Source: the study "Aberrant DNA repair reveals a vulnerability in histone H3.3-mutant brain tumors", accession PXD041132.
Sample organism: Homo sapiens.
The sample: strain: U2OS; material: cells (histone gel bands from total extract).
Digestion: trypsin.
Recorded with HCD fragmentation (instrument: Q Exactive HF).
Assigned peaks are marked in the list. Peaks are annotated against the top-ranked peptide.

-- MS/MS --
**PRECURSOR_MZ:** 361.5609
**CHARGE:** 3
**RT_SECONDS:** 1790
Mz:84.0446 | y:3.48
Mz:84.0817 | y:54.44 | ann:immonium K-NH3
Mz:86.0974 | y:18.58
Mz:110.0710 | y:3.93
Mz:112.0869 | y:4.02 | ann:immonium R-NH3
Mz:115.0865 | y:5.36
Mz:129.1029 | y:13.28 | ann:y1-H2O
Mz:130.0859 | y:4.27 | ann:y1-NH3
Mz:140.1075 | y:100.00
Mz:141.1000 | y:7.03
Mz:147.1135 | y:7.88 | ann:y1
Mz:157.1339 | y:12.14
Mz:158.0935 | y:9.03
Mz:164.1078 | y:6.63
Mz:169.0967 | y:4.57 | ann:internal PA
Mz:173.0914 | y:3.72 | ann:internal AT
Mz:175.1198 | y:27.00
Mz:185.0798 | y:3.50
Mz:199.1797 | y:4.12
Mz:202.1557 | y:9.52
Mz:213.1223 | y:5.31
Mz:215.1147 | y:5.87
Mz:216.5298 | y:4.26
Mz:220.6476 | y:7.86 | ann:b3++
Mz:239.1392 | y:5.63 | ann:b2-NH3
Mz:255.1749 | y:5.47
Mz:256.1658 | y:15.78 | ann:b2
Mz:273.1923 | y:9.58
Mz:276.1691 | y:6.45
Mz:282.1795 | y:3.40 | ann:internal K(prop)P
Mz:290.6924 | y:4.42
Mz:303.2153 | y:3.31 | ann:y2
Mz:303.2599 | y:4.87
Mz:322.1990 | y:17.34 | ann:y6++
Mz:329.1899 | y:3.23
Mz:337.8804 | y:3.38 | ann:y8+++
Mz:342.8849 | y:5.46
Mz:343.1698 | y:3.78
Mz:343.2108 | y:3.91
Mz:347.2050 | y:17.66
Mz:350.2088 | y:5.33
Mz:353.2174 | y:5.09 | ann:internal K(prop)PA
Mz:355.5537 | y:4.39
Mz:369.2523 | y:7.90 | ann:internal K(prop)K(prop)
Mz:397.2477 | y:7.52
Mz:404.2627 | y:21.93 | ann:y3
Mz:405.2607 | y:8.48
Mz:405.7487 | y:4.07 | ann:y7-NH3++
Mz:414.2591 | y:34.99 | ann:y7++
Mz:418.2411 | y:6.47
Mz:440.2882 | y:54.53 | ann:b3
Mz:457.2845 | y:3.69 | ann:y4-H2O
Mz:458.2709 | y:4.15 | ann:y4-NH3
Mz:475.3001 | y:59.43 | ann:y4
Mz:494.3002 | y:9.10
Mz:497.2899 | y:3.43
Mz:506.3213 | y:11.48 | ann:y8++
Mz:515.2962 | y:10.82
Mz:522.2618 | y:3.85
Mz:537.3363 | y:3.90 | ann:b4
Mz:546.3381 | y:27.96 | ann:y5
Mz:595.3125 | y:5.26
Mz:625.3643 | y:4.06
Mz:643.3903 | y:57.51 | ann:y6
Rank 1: AK(prop)K(prop)PAATRK, probable, 90%
Modifications: propionylation on K2 and propionylation on K3 | Molecular formula: C48H87N15O13 | Explained intensity: 55% | Backbone bonds with an ion: 8 of 8 | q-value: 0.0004 | Protein match: Histone H1.1 (H1-1, Q02539) | Residues: 156-164 | Organism: Homo sapiens | Measured neutral mass: 1081.661 Da